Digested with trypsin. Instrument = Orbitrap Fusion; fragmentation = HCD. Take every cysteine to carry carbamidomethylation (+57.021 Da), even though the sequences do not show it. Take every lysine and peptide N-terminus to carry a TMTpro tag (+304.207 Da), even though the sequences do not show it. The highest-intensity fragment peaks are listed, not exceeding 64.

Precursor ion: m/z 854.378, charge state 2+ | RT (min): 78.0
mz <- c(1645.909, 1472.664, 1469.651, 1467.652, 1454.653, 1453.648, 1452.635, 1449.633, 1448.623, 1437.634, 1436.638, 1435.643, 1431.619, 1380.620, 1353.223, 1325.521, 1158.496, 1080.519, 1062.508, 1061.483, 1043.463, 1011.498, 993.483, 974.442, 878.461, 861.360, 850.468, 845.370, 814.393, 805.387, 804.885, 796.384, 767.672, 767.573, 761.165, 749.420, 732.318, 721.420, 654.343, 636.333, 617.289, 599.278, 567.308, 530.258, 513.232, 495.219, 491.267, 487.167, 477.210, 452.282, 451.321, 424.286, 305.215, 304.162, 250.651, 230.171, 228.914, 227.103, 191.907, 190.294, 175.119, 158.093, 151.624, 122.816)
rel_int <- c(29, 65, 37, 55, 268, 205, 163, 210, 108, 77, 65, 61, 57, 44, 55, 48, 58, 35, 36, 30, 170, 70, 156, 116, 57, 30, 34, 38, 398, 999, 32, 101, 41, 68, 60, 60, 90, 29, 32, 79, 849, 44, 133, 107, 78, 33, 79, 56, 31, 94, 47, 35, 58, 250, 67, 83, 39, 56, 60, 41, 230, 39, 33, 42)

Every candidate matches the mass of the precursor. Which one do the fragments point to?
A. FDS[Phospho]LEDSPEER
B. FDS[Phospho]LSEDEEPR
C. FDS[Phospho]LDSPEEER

A
Matched b and y ion counts: 9 for A, 6 for B and 6 for C.

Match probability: 99%
Fragment assignments:
805.387 precursor-H3PO4++
617.289 y(5)
304.162 y(2)
175.119 y(1)
1043.463 y(9)-H3PO4
993.483 b(6)-H3PO4
567.308 b(2)
974.442 y(8)
530.258 y(4)
452.282 b(1)
732.318 y(6)
636.333 b(3)-H3PO4
513.232 y(4)-NH3
1437.634 b(10)-H3PO4 2nd isotope
1436.638 b(10)-H3PO4 isotope
1435.643 b(10)-H3PO4
749.420 b(4)-H3PO4
1158.496 y(10)-H3PO4
305.215 tag ion
878.461 b(5)-H3PO4
227.103 internal PE
599.278 y(5)-H2O
158.093 y(1)-NH3
845.370 precursor-H2O++
424.286 a(1)
1080.519 b(7)-H3PO4
861.360 y(7)